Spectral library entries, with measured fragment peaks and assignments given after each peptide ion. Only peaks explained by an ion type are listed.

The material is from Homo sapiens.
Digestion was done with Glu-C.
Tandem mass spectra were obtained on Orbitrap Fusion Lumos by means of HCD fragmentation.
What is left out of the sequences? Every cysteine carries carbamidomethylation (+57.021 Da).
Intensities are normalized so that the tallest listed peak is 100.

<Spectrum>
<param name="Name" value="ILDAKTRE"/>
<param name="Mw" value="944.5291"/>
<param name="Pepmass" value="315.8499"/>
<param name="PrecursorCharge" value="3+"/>
<ms2>
  <p mz="84.0447" relInt="31" assignment="immonium E-H2O"/>
  <p mz="84.0811" relInt="62" assignment="immonium K-NH3"/>
  <p mz="86.0968" relInt="100" assignment="immonium L/I"/>
  <p mz="88.0398" relInt="2" assignment="immonium D"/>
  <p mz="102.0554" relInt="20" assignment="immonium E"/>
  <p mz="112.0874" relInt="3" assignment="immonium R-NH3"/>
  <p mz="130.0504" relInt="25" assignment="y1-H2O"/>
  <p mz="148.0611" relInt="23" assignment="y1"/>
  <p mz="199.1816" relInt="3" assignment="a2"/>
  <p mz="258.6436" relInt="4" assignment="y4-NH3++"/>
  <p mz="267.1574" relInt="3" assignment="y4++"/>
  <p mz="302.6755" relInt="4" assignment="y5++"/>
  <p mz="304.1623" relInt="3" assignment="y2"/>
  <p mz="360.1891" relInt="5" assignment="y6++"/>
  <p mz="405.2109" relInt="14" assignment="y3"/>
  <p mz="533.3067" relInt="8" assignment="y4"/>
  <p mz="604.3444" relInt="12" assignment="y5"/>
  <p mz="719.3713" relInt="9" assignment="y6"/>
</ms2>
</Spectrum>
Confidence in the match: very high

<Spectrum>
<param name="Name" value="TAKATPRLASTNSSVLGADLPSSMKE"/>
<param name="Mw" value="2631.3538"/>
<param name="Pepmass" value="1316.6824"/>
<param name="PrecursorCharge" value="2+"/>
<ms2>
  <p mz="260.1427" relInt="3" assignment="int MK"/>
  <p mz="272.1245" relInt="3" assignment="int PSS"/>
  <p mz="276.1558" relInt="14" assignment="y2"/>
  <p mz="372.2253" relInt="4" assignment="b4"/>
  <p mz="403.1648" relInt="6" assignment="int PSSM"/>
  <p mz="407.1963" relInt="5" assignment="y3"/>
  <p mz="473.2729" relInt="5" assignment="b5"/>
  <p mz="494.2286" relInt="8" assignment="y4"/>
  <p mz="531.2603" relInt="23" assignment="int PSSMK"/>
  <p mz="581.2604" relInt="4" assignment="y5"/>
  <p mz="660.3013" relInt="5" assignment="y6-H2O"/>
  <p mz="678.3135" relInt="100" assignment="y6"/>
  <p mz="791.3976" relInt="71" assignment="y7"/>
  <p mz="906.4242" relInt="14" assignment="y8"/>
  <p mz="910.5473" relInt="5" assignment="b9"/>
  <p mz="921.4897" relInt="14" assignment="b19++"/>
  <p mz="977.4599" relInt="7" assignment="y9"/>
  <p mz="978.0319" relInt="9" assignment="b20++"/>
  <p mz="1034.4828" relInt="28" assignment="y10"/>
  <p mz="1070.0729" relInt="4" assignment="b22++"/>
  <p mz="1080.5499" relInt="6" assignment="y21++"/>
  <p mz="1104.5818" relInt="3" assignment="b23-H2O++"/>
  <p mz="1105.0830" relInt="6" assignment="b23-NH3++"/>
  <p mz="1147.5657" relInt="18" assignment="y11"/>
  <p mz="1166.5973" relInt="4" assignment="y23++"/>
  <p mz="1167.0978" relInt="8" assignment="y23++ M+1"/>
  <p mz="1170.1100" relInt="4" assignment="b24-H2O++"/>
  <p mz="1170.6066" relInt="8" assignment="b24-NH3++"/>
  <p mz="1179.1108" relInt="11" assignment="b24++"/>
  <p mz="1212.6631" relInt="5" assignment="b12"/>
  <p mz="1230.6394" relInt="5" assignment="y24++"/>
  <p mz="1243.1578" relInt="20" assignment="b25++"/>
  <p mz="1243.6580" relInt="35" assignment="b25++ M+1"/>
  <p mz="1307.6786" relInt="29" assignment="p-H2O++"/>
  <p mz="1308.1783" relInt="70" assignment="p-NH3++"/>
  <p mz="1369.7189" relInt="4" assignment="b14-NH3"/>
  <p mz="1386.7397" relInt="3" assignment="b14"/>
  <p mz="1457.8011" relInt="8" assignment="a15"/>
  <p mz="1485.8010" relInt="18" assignment="b15"/>
  <p mz="1570.8827" relInt="7" assignment="a16"/>
  <p mz="1598.8845" relInt="24" assignment="b16"/>
  <p mz="1655.9087" relInt="8" assignment="b17"/>
  <p mz="1726.9430" relInt="12" assignment="b18"/>
  <p mz="1841.9685" relInt="62" assignment="b19"/>
  <p mz="1955.0532" relInt="34" assignment="b20"/>
</ms2>
</Spectrum>
Confidence in the match: very high